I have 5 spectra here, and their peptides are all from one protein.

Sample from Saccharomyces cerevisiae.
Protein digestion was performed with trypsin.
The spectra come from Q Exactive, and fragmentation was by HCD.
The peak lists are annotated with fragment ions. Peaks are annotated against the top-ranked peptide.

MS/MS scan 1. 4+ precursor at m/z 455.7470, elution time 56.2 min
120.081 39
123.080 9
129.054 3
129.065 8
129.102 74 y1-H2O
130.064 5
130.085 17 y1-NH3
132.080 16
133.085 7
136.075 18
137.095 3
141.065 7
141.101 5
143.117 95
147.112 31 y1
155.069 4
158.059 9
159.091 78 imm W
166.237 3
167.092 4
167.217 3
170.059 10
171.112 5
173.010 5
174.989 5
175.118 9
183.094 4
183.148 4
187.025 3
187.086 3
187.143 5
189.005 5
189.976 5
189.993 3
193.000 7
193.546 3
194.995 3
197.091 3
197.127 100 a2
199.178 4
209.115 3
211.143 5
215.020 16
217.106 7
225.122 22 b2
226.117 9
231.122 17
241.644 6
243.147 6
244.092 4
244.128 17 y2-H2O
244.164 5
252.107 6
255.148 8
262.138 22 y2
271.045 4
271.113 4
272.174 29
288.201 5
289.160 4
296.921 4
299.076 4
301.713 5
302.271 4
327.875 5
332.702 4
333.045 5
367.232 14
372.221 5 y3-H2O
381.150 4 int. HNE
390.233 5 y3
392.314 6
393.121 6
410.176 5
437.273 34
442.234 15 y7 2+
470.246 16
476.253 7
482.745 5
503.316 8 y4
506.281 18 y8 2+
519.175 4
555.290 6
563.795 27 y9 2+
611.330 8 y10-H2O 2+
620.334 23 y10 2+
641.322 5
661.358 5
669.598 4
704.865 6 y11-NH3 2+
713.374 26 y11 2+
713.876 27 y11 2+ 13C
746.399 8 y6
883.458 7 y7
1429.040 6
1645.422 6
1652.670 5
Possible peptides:
  (pyro)-QLGIWIDKHNEIKDK (99%)

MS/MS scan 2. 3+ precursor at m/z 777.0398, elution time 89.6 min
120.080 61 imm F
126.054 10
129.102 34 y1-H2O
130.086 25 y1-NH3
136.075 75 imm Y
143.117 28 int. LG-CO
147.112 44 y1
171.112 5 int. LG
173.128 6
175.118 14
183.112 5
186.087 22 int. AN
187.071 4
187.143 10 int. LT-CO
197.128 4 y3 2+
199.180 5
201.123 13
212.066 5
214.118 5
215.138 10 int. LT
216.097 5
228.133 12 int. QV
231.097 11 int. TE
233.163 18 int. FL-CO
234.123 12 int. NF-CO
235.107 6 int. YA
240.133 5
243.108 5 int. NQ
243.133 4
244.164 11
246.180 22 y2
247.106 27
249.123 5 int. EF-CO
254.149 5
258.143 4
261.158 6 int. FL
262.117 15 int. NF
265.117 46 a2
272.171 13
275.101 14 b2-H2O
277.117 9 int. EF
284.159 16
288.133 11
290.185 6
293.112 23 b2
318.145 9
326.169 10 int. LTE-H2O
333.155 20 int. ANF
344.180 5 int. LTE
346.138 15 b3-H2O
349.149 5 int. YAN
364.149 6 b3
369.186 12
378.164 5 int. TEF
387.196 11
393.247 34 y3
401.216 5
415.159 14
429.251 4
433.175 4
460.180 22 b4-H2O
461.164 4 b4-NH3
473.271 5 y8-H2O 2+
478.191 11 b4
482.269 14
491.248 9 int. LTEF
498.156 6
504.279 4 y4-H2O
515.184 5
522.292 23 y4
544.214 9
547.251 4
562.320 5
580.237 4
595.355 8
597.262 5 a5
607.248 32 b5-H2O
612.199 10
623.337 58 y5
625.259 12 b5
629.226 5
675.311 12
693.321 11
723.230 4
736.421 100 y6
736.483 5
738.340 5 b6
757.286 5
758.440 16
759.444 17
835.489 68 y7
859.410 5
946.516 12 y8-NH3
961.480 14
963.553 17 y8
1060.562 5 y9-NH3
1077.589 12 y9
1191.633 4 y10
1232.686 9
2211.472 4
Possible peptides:
  EYANFLGNDNNNQVLTEFVK (99%)

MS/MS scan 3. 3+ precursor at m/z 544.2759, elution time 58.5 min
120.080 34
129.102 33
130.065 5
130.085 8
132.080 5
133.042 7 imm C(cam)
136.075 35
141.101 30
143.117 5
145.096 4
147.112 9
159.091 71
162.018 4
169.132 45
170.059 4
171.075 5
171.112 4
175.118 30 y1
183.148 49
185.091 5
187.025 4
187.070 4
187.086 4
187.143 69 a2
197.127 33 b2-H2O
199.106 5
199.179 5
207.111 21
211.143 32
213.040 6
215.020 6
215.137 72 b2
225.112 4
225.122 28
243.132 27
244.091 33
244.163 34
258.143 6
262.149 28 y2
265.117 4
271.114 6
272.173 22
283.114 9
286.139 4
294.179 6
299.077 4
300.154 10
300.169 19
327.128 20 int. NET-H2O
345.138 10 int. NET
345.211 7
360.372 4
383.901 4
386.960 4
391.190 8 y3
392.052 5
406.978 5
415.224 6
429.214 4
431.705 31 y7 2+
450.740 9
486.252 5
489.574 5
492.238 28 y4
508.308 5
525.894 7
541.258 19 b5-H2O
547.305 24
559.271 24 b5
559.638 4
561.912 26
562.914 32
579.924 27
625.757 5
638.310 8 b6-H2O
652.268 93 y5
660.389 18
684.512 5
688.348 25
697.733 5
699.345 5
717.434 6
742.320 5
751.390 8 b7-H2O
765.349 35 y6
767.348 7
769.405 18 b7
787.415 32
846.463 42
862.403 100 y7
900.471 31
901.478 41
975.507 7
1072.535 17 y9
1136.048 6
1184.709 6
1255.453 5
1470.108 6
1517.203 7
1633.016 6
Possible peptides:
  TLNETPLPLC(cam)TESR (99%)

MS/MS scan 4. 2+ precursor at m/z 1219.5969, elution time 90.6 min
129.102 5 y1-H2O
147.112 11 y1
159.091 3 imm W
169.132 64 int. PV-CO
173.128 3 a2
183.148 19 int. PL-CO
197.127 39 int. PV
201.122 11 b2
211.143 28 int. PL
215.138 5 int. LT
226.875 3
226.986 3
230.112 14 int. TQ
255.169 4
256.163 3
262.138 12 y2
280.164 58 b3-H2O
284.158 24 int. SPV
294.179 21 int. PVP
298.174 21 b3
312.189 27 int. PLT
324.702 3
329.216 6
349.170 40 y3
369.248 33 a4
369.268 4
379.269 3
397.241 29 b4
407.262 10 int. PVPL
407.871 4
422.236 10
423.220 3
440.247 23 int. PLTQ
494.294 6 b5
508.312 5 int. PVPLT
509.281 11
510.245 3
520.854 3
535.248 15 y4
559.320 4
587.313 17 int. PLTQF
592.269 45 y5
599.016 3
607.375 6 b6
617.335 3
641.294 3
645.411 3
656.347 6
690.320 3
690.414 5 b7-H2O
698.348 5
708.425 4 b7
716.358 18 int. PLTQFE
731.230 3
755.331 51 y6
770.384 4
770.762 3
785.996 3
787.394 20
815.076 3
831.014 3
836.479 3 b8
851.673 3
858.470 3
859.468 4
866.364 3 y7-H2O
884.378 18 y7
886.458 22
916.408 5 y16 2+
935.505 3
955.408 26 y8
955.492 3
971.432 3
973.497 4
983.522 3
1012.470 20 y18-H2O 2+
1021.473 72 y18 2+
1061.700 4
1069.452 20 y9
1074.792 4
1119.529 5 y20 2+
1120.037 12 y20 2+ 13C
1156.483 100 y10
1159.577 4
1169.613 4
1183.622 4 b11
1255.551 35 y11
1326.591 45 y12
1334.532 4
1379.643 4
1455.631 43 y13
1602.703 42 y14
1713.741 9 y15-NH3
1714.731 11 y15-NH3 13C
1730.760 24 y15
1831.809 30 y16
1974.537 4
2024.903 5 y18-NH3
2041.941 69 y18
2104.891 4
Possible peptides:
  ISPVPLTQFEAVSNAEYGWSDK (99%)

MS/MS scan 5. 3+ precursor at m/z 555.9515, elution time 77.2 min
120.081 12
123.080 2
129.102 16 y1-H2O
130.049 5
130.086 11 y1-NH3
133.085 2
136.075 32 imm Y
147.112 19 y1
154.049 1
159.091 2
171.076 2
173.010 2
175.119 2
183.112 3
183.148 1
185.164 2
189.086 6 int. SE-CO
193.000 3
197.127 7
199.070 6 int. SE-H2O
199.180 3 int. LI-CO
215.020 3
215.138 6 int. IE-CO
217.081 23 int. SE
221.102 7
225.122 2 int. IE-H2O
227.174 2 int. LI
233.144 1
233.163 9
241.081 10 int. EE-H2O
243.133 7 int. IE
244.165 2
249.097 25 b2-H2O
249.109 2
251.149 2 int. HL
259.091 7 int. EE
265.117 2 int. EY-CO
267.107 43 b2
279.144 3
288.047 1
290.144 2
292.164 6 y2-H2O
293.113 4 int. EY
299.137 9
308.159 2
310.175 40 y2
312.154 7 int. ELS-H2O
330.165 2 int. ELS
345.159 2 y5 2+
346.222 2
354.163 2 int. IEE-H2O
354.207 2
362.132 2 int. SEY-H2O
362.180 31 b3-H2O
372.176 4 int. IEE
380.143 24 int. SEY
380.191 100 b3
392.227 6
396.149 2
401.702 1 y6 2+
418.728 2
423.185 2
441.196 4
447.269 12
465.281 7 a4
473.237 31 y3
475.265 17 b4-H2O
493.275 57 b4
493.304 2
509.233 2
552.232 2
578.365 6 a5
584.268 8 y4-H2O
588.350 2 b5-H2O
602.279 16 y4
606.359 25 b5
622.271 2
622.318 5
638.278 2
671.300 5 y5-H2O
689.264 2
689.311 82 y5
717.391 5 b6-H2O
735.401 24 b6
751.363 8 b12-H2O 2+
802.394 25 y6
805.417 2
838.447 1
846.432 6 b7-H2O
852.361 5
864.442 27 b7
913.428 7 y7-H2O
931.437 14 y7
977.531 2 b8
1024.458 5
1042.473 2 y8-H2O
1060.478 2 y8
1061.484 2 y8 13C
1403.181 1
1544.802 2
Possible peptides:
  EHLIIEELSEYYK (99%)

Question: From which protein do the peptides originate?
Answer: Guanine-nucleotide exchange factor YEL1 (YEL1, P34225).

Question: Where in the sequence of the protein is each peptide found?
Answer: EYANFLGNDNNNQVLTEFVK (117-136), EHLIIEELSEYYK (247-259), TLNETPLPLCTESR (260-273), ISPVPLTQFEAVSNAEYGWSDK (551-572), QLGIWIDKHNEIKDK (624-638).

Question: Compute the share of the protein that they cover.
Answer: 84 of 687 residues; coverage 12%.